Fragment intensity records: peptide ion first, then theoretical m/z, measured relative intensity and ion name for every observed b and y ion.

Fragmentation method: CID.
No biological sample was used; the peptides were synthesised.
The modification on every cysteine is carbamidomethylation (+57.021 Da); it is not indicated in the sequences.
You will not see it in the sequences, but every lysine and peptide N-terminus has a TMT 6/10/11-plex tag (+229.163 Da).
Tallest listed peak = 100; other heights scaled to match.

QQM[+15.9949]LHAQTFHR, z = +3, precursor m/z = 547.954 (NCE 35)
175.119 | 25% = y1
230.127 | 25% = y3^2+
442.237 | 75% = b5^2+
448.728 | 38% = y7^2+
459.246 | 12% = y3
477.755 | 38% = b6^2+
486.287 | 25% = b2
505.270 | 25% = y8^2+
541.784 | 50% = b7^2+
560.294 | 38% = y4
633.323 | 25% = b3
665.842 | 12% = b9^2+
688.353 | 62% = y5
734.372 | 62% = b10^2+
746.407 | 50% = b4
759.390 | 100% = y6
896.449 | 25% = y7

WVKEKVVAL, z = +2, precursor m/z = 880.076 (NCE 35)
416.250 | 8% = b1
501.313 | 1% = b4^2+
515.318 | 6% = b2
622.921 | 4% = y7^2+
672.455 | 8% = y8^2+
679.942 | 39% = b5^2+
729.476 | 80% = b6^2+
758.534 | 13% = y5
779.010 | 100% = b7^2+
814.529 | 68% = b8^2+
872.576 | 4% = b3
887.576 | 3% = y6
1001.618 | 14% = b4
1244.834 | 11% = y7
1343.903 | 9% = y8

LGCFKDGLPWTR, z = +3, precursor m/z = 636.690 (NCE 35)
343.254 | 5% = b1
400.276 | 2% = b2
532.820 | 5% = b5^2+
559.299 | 11% = y4
560.306 | 5% = b3
590.333 | 100% = b6^2+
601.348 | 4% = y8^2+
618.844 | 18% = b7^2+
672.383 | 1% = y5
675.386 | 32% = b8^2+
707.375 | 1% = b4
723.913 | 3% = b9^2+
729.404 | 64% = y6
754.898 | 3% = y10^2+
783.408 | 21% = y11^2+
816.952 | 10% = b10^2+
844.431 | 4% = y7
867.476 | 15% = b11^2+
1349.765 | 2% = b8

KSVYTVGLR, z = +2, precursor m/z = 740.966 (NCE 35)
273.174 | 1% = y5^2+
288.203 | 1% = y2
345.224 | 8% = y3
444.293 | 8% = y4
468.800 | 13% = b4^2+
519.323 | 38% = b5^2+
545.341 | 9% = y5
568.858 | 27% = b6^2+
587.428 | 37% = b1
597.368 | 100% = b7^2+
653.910 | 51% = b8^2+
674.460 | 14% = b2
708.404 | 52% = y6
773.529 | 11% = b3
807.472 | 10% = y7
894.504 | 46% = y8
936.592 | 15% = b4
1037.640 | 13% = b5
1136.708 | 14% = b6
1193.729 | 18% = b7
1306.813 | 41% = b8

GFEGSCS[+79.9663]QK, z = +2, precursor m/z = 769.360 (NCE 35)
287.192 | 2% = b1
376.276 | 13% = y1
434.260 | 4% = b2
504.334 | 21% = y2
563.303 | 22% = b3
620.324 | 3% = b4
626.268 | 6% = y8^2+
671.333 | 100% = y3
707.356 | 11% = b5
867.387 | 6% = b6
918.395 | 2% = y5
975.417 | 12% = y6
1034.385 | 1% = b7

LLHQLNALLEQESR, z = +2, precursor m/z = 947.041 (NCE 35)
343.254 | 55% = b1
391.194 | 3% = y3
456.338 | 69% = b2
473.254 | 3% = y8^2+
510.314 | 20% = b7^2+
519.252 | 33% = y4
530.275 | 6% = y9^2+
566.856 | 12% = b8^2+
593.397 | 55% = b3
623.398 | 6% = b9^2+
648.295 | 16% = y5
650.846 | 3% = y11^2+
687.919 | 8% = b10^2+
719.376 | 14% = y12^2+
721.456 | 58% = b4
751.948 | 3% = b11^2+
761.379 | 35% = y6
775.918 | 12% = y13^2+
816.470 | 14% = b12^2+
834.540 | 39% = b5
859.986 | 9% = b13^2+
874.463 | 36% = y7
948.583 | 5% = b6
1019.620 | 32% = b7
1059.543 | 69% = y9
1132.704 | 35% = b8
1172.627 | 83% = y10
1245.788 | 29% = b9
1300.686 | 77% = y11
1374.831 | 34% = b10
1437.745 | 100% = y12
1502.889 | 6% = b11
1550.828 | 49% = y13
1631.932 | 20% = b12
1718.964 | 9% = b13

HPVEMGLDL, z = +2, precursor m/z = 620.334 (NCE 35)
247.129 | 3% = y2
346.700 | 4% = b4^2+
367.229 | 6% = b1
412.220 | 4% = b5^2+
417.234 | 4% = y4
440.731 | 45% = b6^2+
497.273 | 12% = b7^2+
548.275 | 5% = y5
554.787 | 100% = b8^2+
563.350 | 17% = b3
677.317 | 3% = y6
692.393 | 10% = b4
823.433 | 7% = b5
873.439 | 4% = y8
880.455 | 6% = b6
993.539 | 5% = b7

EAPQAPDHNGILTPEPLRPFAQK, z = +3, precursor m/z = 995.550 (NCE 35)
359.213 | 24% = b1
376.276 | 22% = y1
430.250 | 32% = b2
488.301 | 3% = y6^2+
504.334 | 5% = y2
527.303 | 3% = b3
544.843 | 5% = y7^2+
575.371 | 8% = y3
593.369 | 32% = y8^2+
595.294 | 11% = b9^2+
623.804 | 19% = b10^2+
655.361 | 27% = b4
657.890 | 11% = y9^2+
680.346 | 19% = b11^2+
706.417 | 35% = y10^2+
726.398 | 38% = b5
736.888 | 16% = b12^2+
756.940 | 16% = y11^2+
787.412 | 8% = b13^2+
813.482 | 24% = y12^2+
819.493 | 27% = y5
823.451 | 16% = b6
835.939 | 3% = b14^2+
870.024 | 14% = y13^2+
898.535 | 19% = y14^2+
900.460 | 16% = b15^2+
938.478 | 92% = b7
948.986 | 22% = b16^2+
955.557 | 49% = y15^2+
975.594 | 24% = y6
1024.086 | 97% = y16^2+
1075.537 | 8% = b8
1081.600 | 8% = y17^2+
1083.579 | 11% = b18^2+
1088.678 | 11% = y7
1130.126 | 81% = y18^2+
1132.105 | 5% = b19^2+
1165.645 | 32% = y19^2+
1185.731 | 19% = y8
1189.580 | 5% = b9
1205.640 | 11% = b20^2+
1229.674 | 5% = y20^2+
1241.158 | 14% = b21^2+
1246.601 | 5% = b10
1278.200 | 100% = y21^2+
1305.187 | 32% = b22^2+
1313.719 | 19% = y22^2+
1314.773 | 41% = y9
1359.685 | 8% = b11
1411.826 | 46% = y10
1472.770 | 5% = b12
1512.874 | 22% = y11
1573.817 | 3% = b13
1625.958 | 14% = y12
1796.063 | 5% = y14
1799.913 | 8% = b15

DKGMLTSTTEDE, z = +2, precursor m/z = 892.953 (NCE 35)
345.197 | 8% = b1
552.828 | 7% = b6^2+
596.344 | 8% = b7^2+
646.868 | 9% = b8^2+
697.392 | 10% = b9^2+
702.455 | 3% = b2
720.858 | 5% = y11^2+
759.477 | 3% = b3
761.913 | 35% = b10^2+
782.305 | 1% = y7
819.426 | 100% = b11^2+
1003.601 | 7% = b5
1104.649 | 4% = b6
1191.681 | 2% = b7
1292.728 | 1% = b8
1393.776 | 1% = b9
1440.709 | 6% = y11

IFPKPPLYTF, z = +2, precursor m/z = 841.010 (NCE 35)
267.134 | 1% = y2
343.254 | 36% = b1
430.197 | 2% = y3
490.323 | 41% = b2
521.347 | 5% = b5^2+
569.873 | 3% = b6^2+
587.375 | 3% = b3
596.352 | 3% = y8^2+
626.415 | 74% = b7^2+
640.334 | 5% = y5
669.887 | 6% = y9^2+
707.947 | 100% = b8^2+
737.387 | 72% = y6
758.471 | 90% = b9^2+
944.633 | 42% = b4
1041.686 | 2% = b5
1094.645 | 6% = y7
1191.698 | 62% = y8
1251.823 | 3% = b7
1338.766 | 45% = y9
1414.886 | 2% = b8

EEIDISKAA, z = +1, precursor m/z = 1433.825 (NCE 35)
488.255 | 8% = b2
518.350 | 6% = y3
601.339 | 7% = b3
605.382 | 18% = y4
716.366 | 57% = b4
718.466 | 48% = y5
829.450 | 24% = b5
833.493 | 13% = y6
916.482 | 13% = b6
946.577 | 13% = y7
1075.620 | 21% = y8
1273.740 | 85% = b7
1344.777 | 100% = b8